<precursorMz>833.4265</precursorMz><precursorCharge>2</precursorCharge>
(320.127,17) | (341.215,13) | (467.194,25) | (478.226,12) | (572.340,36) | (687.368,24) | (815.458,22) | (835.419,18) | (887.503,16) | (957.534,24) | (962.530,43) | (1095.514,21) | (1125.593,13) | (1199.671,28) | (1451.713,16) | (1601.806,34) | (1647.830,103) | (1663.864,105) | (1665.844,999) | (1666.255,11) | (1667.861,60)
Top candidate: EW[+3.9949]FLEAAKDPSAVAK (40%)
Precursor neutral mass: 1664.838 Da
Annotation: y6+ 572.340, y7+ 687.368, y8+ 815.458, y10+ 957.534, y12+ 1199.671, b2+ 320.127, b3+ 467.194, precursor+ 1665.844

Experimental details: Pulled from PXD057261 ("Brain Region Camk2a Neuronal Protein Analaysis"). The biological material was derived from Mus musculus. Brain tissue sonicated in urea/SDS lysis buffer, lipid and nucleic acid removal, pre-clearing, enrichment of azide-labelled proteins on DBCO agarose beads, digestion, desalting; nanoElute C18 25 cm, 32 min gradient, timsTOF Pro DDA-PASEF. Cleaved with trypsin. Data acquired on timsTOF Pro.